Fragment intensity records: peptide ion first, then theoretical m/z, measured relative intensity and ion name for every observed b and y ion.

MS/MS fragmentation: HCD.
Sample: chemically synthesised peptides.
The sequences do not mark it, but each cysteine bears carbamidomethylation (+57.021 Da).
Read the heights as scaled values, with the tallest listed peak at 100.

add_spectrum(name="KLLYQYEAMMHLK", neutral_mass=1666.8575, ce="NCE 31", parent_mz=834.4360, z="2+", moz=[1313.602,1022.480,704.841,1271.616,1150.538,1426.686,770.389,397.256,355.270,1140.576,260.197,859.416,730.374,528.296,242.186,147.113,761.383,1009.535,1408.675,1539.770,659.337,713.846,646.392,518.334,657.305], rel=[100,92,79,69,64,64,55,49,42,42,39,39,34,30,27,20,20,18,18,18,17,17,16,15,12], ion=["y10","y8","b11(2+)","b10","y9","y11","y12(2+)","y3","b3","b9","y2","y7","y6","y4","b2","y1","b12(2+)","b8","b11","y12","y5","y11(2+)","b5","b4","y10(2+)"])

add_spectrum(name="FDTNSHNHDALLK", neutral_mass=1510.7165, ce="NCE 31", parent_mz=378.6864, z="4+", moz=[147.113,260.197,444.318,517.773,474.257,559.345,574.794,810.447,263.103,373.281,534.710,696.404,405.727,348.706,570.229,364.150,625.318,187.144,417.214,947.506,345.517,383.532,455.557,477.197,356.809], rel=[100,65,34,32,31,26,26,22,18,18,15,15,7,6,6,4,4,3,3,3,2,2,2,2,1], ion=["y1","y2","y4","y9(2+)","y8(2+)","y5","y10(2+)","y7","b2","y3","b9(2+)","y6","y7(2+)","y6(2+)","b10(2+)","b3","y11(2+)","y3(2+)","y11(3+)","y8","y9(3+)","y10(3+)","y12(3+)","b8(2+)","b9(3+)"])

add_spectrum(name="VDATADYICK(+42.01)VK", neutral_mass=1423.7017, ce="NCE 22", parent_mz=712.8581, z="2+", moz=[967.492,1038.529,576.317,1139.577,852.465,605.810,689.401,286.140,147.113,215.103,387.187,1210.614,1278.604,458.225,573.251,736.315,849.399,416.287,570.292,1179.535,246.181,663.324,1325.641,519.768,1009.430], rel=[100,86,52,45,43,40,39,34,31,31,28,26,23,21,17,15,13,11,11,9,8,8,8,3,2], ion=["y7","y8","y4","y9","y6","y10(2+)","y5","b3","y1","b2","b4","y10","b11","b5","b6","b7","b8","y3","y9(2+)","b10","y2","y11(2+)","y11","y8(2+)","b9"])

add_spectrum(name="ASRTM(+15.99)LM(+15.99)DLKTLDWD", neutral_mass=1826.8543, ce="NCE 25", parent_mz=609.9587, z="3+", moz=[754.876,134.045,847.916,320.124,1051.491,676.345,697.363,1005.489,469.707,938.407,640.820,412.194,563.261,282.134,338.676,435.151,526.249,777.378], rel=[100,28,17,13,9,8,7,7,6,6,5,4,3,2,2,2,2,2], ion=["b13(2+)","y1","b14(2+)","y2","b9","b6","b12(2+)","y8","b8(2+)","b8","b11(2+)","b7(2+)","b5","b5(2+)","b6(2+)","y3","b9(2+)","y6"])

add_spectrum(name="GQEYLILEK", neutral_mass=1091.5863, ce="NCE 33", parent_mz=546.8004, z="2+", moz=[186.087,907.513,389.239,778.471,502.324,615.408,276.155,147.113,315.130,389.739,478.193,591.277,704.361], rel=[100,93,74,58,49,43,29,26,19,2,2,2,1], ion=["b2","y7","y3","y6","y4","y5","y2","y1","b3","y6(2+)","b4","b5","b6"])

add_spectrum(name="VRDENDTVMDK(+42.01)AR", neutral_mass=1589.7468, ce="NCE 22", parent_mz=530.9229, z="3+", moz=[662.329,531.289,830.364,415.686,331.668,929.432,761.397,381.202,465.220,729.316,416.262,246.156,365.162,614.289,266.148,431.726,862.445,175.119,500.246,673.306], rel=[100,53,37,32,31,28,22,12,10,10,7,5,5,3,2,2,2,1,1,1], ion=["y5","y4","b7","b7(2+)","y5(2+)","b8","y6","y6(2+)","b8(2+)","b6","y3","y2","b6(2+)","b5","y4(2+)","y7(2+)","y7","y1","b4","b11(2+)"])